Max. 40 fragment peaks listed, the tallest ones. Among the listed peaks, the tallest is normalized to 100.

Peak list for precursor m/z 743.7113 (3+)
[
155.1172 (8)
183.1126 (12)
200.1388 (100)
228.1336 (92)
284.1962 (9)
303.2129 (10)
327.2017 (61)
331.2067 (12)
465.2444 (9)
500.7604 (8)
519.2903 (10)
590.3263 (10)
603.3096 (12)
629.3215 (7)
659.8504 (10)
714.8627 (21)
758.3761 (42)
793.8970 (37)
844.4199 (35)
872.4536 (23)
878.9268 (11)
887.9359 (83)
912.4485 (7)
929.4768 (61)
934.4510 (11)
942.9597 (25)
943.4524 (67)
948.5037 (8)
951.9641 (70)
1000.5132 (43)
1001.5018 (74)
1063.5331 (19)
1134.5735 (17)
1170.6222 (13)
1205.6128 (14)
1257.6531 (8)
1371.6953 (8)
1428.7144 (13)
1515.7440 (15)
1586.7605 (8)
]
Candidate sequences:
1. NLVQSTASGGGSGLAGPNAASERK (confidence 0.99)
Modified residues: none; Molecular formula: C90H153N31O35; Theoretical neutral mass: 2228.1145 Da; Mass error: -1.1 ppm; Explained intensity: 87%; Residues the ladder does not order: N1-L2, G13-L14, P17-A19, S21-E22, R23-K24
Peak identities: 200.14 is a2, 228.13 is b2, 303.21 is y2, 327.20 is b3, 465.24 is y9++, 500.76 is y10++, 519.29 is y4, 590.33 is y5, 714.86 is y16++, 758.38 is y17++, 793.90 is y18++, 844.42 is y19++, 872.45 is y8, 878.93 is y20-H2O++, 887.94 is y20++, 912.45 is y9-NH3, 929.48 is y9, 942.96 is y21-H2O++, 943.45 is y21-NH3++, 951.96 is y21++, 1000.51 is y10, 1001.50 is y22++, 1170.62 is y12, 1257.65 is y13, 1371.70 is y15, 1428.71 is y16, 1515.74 is y17

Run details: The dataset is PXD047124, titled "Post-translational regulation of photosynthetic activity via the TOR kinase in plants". The sample analysed here came from Nicotiana benthamiana. Conditions of this sample: material: leaf; treatment: vehicle (DMSO). Digestion enzyme: trypsin. Acquisition details: instrument Q Exactive, fragmentation HCD.